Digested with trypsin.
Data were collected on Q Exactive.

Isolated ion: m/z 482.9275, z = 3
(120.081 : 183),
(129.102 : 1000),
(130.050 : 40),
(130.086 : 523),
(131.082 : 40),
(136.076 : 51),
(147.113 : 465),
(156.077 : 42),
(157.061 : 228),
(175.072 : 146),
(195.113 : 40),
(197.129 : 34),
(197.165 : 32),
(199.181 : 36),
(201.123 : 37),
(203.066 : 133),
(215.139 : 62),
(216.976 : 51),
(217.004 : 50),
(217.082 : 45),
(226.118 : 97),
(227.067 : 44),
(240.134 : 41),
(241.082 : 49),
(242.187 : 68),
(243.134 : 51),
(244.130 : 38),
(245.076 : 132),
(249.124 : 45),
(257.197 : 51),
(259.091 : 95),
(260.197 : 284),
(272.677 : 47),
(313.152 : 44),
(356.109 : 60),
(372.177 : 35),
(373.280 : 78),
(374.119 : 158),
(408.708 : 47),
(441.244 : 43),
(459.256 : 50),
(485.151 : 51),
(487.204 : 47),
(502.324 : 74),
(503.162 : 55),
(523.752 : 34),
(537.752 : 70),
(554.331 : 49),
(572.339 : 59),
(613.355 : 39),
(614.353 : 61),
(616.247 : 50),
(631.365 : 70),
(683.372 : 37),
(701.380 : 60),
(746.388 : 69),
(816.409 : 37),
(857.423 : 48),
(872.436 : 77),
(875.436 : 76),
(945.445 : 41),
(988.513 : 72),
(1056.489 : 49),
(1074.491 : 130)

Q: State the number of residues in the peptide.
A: The peptide has 12 residues.

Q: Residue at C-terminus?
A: K (lysine).

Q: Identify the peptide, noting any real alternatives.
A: SDKKIEDEEILK (firm)

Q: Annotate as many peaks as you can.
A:
y1	147.113
y2	260.197
y3	373.280
y4	502.324
y5	631.365
y6	746.388
y7	875.436
y8	988.513
b2	203.066
b4	459.256
b5	572.339
b6	701.380
b7	816.409
b7++	408.708
b8	945.445
b9	1074.491
b9++	537.752
y1-H2O	129.102
y1-NH3	130.086
y2-H2O	242.187
y5-H2O	613.355
y7-H2O	857.423
b3-H2O	313.152
b4-H2O	441.244
b5-H2O	554.331
b6-H2O	683.372
b9-H2O	1056.489
a2	175.072
int(IE-CO)	215.139
int(ED-CO)	217.082
int(ED-H2O)	227.067
int(EE-H2O)	241.082
int(IE)	243.134
int(DK)	244.130
int(ED)	245.076
int(KK)	257.197
int(EE)	259.091
int(EDE-H2O)	356.109
int(EEI)	372.177
int(EDE)	374.119
int(IEDE)	487.204
int(EDEE)	503.162

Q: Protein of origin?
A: PHD-type domain-containing protein (CC77DRAFT_1033834, A0A177DDF2, Alternaria alternata), residues 598 to 609; it is shared, with other genes numbering 2.

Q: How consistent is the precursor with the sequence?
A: The theoretical value, m/z 482.9277, yields a relative error of -0.5 ppm.

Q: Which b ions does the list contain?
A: b2, b4, b5, b6, b7, b8 and b9.